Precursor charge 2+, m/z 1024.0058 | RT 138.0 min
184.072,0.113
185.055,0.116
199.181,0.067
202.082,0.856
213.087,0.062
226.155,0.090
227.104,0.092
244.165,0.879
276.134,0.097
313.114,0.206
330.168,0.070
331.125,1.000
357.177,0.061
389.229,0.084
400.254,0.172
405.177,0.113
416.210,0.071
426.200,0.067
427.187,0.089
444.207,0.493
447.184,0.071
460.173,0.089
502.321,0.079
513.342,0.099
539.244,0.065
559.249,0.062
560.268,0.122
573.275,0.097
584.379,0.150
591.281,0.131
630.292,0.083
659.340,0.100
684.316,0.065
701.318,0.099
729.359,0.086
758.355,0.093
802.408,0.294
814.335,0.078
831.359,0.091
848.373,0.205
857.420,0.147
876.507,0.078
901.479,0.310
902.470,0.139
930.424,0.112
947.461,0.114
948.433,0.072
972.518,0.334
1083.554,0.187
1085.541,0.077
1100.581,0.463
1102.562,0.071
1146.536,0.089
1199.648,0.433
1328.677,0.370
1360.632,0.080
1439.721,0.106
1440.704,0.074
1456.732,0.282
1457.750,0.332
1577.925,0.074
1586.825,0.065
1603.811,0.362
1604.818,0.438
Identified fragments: 184.072: b2-H2O | 185.055: b2-NH3 | 202.082: b2 | 226.155: y2-H2O | 244.165: y2 | 276.134: internal FQ | 313.114: b3-H2O | 331.125: b3 | 357.177: internal QEV | 400.254: y4 | 405.177: internal FQE | 416.210: a4 | 426.200: b4-H2O | 427.187: b4-NH3 | 444.207: b4 | 513.342: y5 | 573.275: b5-H2O | 584.379: y6 | 591.281: b5 | 701.318: b6-H2O | 802.408: y8 | 831.359: b7-NH3 | 848.373: b7 | 901.479: y9 | 930.424: b8-NH3 | 947.461: b8 | 972.518: y10 | 1083.554: y11-NH3 | 1100.581: y11 | 1146.536: b10 | 1199.648: y12 | 1328.677: y13 | 1439.721: y14-NH3 | 1456.732: y14 | 1603.811: y15 | 1604.818: y15 13C
Candidate: NSEIFQEVQAVCDALGVPK, confident, 99%
Mods: none | Molecular formula: C89H143N23O30S | Calculated mass: 2046.0092 Da | Bonds covered: 14 of 18 | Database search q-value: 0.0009 | Precursor neutral mass: 2045.997 Da | Stretches of unproven order: N1-S2, C12-D13, G16-V17, P18-K19

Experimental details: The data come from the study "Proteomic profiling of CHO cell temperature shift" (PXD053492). The sample was sourced from Cricetulus griseus. Sample details: strain: CHO-K1 (monoclonal antibody producing); material: cells; medium: SFM-II; treatment: 37 °C (no shift). The sample was digested using trypsin. Recorded with HCD fragmentation (instrument: Orbitrap Eclipse).